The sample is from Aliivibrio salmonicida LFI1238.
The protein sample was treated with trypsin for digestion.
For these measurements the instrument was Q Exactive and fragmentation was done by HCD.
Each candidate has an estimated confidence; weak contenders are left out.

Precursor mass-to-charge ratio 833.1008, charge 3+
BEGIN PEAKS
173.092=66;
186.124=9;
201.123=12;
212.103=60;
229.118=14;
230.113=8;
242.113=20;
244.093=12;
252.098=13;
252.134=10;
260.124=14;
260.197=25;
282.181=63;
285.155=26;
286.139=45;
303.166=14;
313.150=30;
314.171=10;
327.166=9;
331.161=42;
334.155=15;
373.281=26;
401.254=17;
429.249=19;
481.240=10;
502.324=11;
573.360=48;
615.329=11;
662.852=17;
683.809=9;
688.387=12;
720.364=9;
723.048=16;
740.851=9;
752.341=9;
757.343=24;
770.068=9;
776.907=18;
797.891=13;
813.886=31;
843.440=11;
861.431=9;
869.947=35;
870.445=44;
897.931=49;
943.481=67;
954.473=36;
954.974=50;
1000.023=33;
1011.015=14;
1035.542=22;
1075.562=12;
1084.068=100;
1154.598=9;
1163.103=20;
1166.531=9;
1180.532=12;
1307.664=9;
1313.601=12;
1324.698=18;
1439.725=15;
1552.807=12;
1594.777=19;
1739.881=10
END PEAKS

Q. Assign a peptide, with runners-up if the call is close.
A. ATGTPAIFWLDTNRQHDAELIK
Match confidence: high

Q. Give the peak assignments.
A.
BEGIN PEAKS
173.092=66 b2;
186.124=9 ?;
201.123=12 LD-CO internal;
212.103=60 b3-H2O;
229.118=14 LD internal;
230.113=8 b3;
242.113=20 TGT-H2O internal;
244.093=12 ?;
252.098=13 ?;
252.134=10 ?;
260.124=14 TGT internal;
260.197=25 y2;
282.181=63 PAI internal;
285.155=26 ?;
286.139=45 ?;
303.166=14 a4;
313.150=30 b4-H2O;
314.171=10 AEL internal;
327.166=9 GTPA internal;
331.161=42 b4;
334.155=15 FW internal;
373.281=26 y3;
401.254=17 ?;
429.249=19 PAIF internal;
481.240=10 b6-H2O;
502.324=11 y4;
573.360=48 y5;
615.329=11 PAIFW internal;
662.852=17 y11^2;
683.809=9 ?;
688.387=12 y6;
720.364=9 y12^2;
723.048=16 ?;
740.851=9 ?;
752.341=9 ?;
757.343=24 ?;
770.068=9 ?;
776.907=18 y13^2;
797.891=13 ?;
813.886=31 ?;
843.440=11 ?;
861.431=9 y14-NH3^2;
869.947=35 y14^2;
870.445=44 y14^2 M+1;
897.931=49 ?;
943.481=67 y15^2;
954.473=36 ?;
954.974=50 ?;
1000.023=33 y16^2;
1011.015=14 ?;
1035.542=22 y17^2;
1075.562=12 y18-NH3^2;
1084.068=100 y18^2;
1154.598=9 y20-NH3^2;
1163.103=20 y20^2;
1166.531=9 ?;
1180.532=12 ?;
1307.664=9 y11-NH3;
1313.601=12 ?;
1324.698=18 y11;
1439.725=15 y12;
1552.807=12 y13;
1594.777=19 ?;
1739.881=10 ?
END PEAKS